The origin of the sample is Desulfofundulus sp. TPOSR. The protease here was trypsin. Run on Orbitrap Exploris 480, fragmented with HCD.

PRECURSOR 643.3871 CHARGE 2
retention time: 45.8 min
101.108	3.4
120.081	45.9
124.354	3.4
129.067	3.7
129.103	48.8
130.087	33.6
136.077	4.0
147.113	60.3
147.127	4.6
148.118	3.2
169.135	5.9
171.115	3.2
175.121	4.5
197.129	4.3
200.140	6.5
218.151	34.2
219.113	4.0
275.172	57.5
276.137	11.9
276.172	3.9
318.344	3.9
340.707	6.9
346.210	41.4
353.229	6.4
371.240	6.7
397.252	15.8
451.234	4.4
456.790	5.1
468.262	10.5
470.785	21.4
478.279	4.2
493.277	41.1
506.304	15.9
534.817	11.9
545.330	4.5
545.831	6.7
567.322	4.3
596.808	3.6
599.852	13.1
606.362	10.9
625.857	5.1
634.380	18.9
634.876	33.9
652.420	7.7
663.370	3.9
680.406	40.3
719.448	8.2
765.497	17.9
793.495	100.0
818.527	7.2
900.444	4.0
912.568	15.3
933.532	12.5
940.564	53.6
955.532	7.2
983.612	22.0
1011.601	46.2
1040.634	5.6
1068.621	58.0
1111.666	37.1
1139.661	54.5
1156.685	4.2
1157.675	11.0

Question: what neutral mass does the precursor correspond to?
1284.760 Da, from (m/z − 1.00728) × 2.

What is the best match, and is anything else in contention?
PVRDVLIFAGAK
Confidence: almost certain

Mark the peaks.
147.113	y1
218.151	y2
275.172	y3
346.210	y4
493.277	y5
606.362	y6
719.448	y7
818.527	y8
933.532	y9
545.330	y10++
197.129	b2
353.229	b3
468.262	b4
567.322	b5
680.406	b6
340.707	b6++
793.495	b7
397.252	b7++
940.564	b8
470.785	b8++
1011.601	b9
506.304	b9++
1068.621	b10
534.817	b10++
1139.661	b11
129.103	y1-H2O
130.087	y1-NH3
200.140	y2-H2O
451.234	b4-NH3
169.135	a2
652.420	a6
765.497	a7
912.568	a8
983.612	a9
1040.634	a10
1111.666	a11
634.380	parent-H2O++
634.876	parent-NH3++
129.067	internal AG
219.113	internal FA
276.137	internal FAG
101.108	immonium K
120.081	immonium F
148.118	y1 M+1

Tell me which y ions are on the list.
y1, y2, y3, y4, y5, y6, y7, y8, y9 and y10.

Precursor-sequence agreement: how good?
A theoretical m/z of 643.3850 puts the error at +3.3 ppm.

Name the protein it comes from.
Formate--tetrahydrofolate ligase (fhs, A0A1M6DXT7, Desulfofundulus thermosubterraneus), residues 538 to 549.